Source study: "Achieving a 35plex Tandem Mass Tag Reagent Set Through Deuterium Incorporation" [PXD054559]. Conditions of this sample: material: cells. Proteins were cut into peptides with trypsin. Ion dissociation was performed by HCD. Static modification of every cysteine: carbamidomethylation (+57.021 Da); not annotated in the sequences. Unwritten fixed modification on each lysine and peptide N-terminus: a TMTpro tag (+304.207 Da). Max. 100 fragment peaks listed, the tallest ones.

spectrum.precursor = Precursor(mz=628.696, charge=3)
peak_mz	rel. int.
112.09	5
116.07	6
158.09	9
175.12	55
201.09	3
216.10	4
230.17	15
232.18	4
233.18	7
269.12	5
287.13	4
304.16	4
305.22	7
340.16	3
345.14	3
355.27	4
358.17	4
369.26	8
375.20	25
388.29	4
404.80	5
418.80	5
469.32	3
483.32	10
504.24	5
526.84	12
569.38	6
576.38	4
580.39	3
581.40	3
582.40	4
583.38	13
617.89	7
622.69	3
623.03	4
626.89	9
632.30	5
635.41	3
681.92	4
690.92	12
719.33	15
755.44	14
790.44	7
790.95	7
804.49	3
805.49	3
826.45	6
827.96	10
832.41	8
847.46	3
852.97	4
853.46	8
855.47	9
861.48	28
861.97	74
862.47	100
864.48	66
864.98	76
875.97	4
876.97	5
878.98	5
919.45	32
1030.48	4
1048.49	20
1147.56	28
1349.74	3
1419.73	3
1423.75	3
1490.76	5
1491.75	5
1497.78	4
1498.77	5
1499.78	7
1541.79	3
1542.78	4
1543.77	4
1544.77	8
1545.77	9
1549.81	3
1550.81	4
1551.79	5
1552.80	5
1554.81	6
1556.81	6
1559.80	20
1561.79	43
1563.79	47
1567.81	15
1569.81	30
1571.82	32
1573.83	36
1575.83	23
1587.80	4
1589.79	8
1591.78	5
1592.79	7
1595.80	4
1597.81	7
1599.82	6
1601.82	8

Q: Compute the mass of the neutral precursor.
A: Neutral mass: 1883.066 Da; formula: (m/z − 1.00728) × 3.

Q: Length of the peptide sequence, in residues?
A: Residue count: 11.

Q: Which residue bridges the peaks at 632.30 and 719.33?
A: For a gap of 87.03, the match is serine (S), with residue mass 87.03.

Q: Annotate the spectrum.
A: {"112.09": "Imm-R-17", "158.09": "y1-17", "175.12": "y1", "287.13": "y2-17", "304.16": "y2", "305.22": "cleaved tag", "345.14": "internal SQE", "358.17": "y3-17", "369.26": "b1^2", "375.20": "y3", "418.80": "b2^2", "483.32": "b3^2", "504.24": "y4", "526.84": "b4^2", "583.38": "b5^2", "617.89": "b6-18^2", "622.69": "precursor-18^3", "623.03": "precursor-17^3", "626.89": "b6^2", "632.30": "y5", "681.92": "b7-18^2", "690.92": "b7^2", "719.33": "y6", "755.44": "b8^2", "790.95": "b9^2", "832.41": "y7", "855.47": "b10^2", "919.45": "y8", "1030.48": "y9-18", "1048.49": "y9", "1147.56": "y10"}

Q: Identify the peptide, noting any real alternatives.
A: KVESLSQEAER (very high, 99%)

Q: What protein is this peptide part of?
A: Charged multivesicular body protein 7 (CHMP7, Q8WUX9), residues 254 to 264.